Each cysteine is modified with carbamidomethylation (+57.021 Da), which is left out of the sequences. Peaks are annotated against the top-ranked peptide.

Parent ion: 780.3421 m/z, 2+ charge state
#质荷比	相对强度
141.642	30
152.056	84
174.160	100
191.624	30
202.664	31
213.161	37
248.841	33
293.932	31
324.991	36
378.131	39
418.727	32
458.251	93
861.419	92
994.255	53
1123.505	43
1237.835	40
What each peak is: {"458.251": "y3+ +PWR", "861.419": "y7+", "1123.505": "y9+ +DF", "378.131": "int(FDD)"}
Proposed peptide: SSFDDFSQSTPWR (90%)
Modifications: none
Molecular formula: C69H94N18O24
Monoisotopic mass: 1558.6688 Da
Cleavages seen: 3 of 12
From protein: Cytokinesis defective protein 7 (cyk-7, P34325)
Measured neutral mass: 1558.670 Da
Residues whose order the peaks leave open: S1-D4, D5-F6, S7-T10, P11-R13

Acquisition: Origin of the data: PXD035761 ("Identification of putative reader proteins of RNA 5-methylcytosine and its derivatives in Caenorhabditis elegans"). Species sampled: Caenorhabditis elegans. The digest was prepared with trypsin. The instrument was Q Exactive. Fragments with a clear isotope pattern were recalculated as singly charged ions.